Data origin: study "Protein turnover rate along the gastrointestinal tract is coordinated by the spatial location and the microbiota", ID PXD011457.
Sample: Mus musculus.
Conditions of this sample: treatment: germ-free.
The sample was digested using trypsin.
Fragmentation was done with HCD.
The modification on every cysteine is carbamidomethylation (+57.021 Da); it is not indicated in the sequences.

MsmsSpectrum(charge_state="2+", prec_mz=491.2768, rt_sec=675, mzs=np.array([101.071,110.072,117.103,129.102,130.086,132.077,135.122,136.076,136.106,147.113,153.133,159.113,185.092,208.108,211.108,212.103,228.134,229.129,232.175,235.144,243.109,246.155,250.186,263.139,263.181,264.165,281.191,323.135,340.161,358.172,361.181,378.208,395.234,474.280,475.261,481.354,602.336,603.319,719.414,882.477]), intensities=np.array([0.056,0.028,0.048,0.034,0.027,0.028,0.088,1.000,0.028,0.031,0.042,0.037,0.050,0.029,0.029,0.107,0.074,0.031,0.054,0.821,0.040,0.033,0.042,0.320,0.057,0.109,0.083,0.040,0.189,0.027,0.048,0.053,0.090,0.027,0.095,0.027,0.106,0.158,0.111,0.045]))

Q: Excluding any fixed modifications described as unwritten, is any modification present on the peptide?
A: Yes, as follows: a heavy SILAC label on K8.

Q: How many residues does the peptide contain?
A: It contains 8 residues.

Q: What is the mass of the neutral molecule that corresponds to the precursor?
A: Applying (m/z − 1.00728) × 2 yields 980.539 Da.

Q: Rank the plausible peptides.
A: {"VYVQPNQK(+6.02)": "near certain"}

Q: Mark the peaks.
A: 101.071 = immonium Q; 135.122 = y1-H2O; 136.076 = immonium Y; 136.106 = y1-NH3; 153.133 = y1; 212.103 = PN internal; 228.134 = VQ internal; 235.144 = a2; 243.109 = NQ internal; 263.139 = b2; 263.181 = y2-H2O; 264.165 = y2-NH3; 281.191 = y2; 340.161 = QPN internal; 378.208 = y3-NH3; 395.234 = y3; 474.280 = y4-H2O; 475.261 = y4-NH3; 603.319 = y5-NH3; 719.414 = y6; 882.477 = y7

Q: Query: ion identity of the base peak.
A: The peak at m/z 136.076 is the ion immonium Y, which here means the immonium ion of tyrosine.

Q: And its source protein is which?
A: Glutamyl aminopeptidase (Enpep, P16406), residues 301 to 308.

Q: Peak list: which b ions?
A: b2.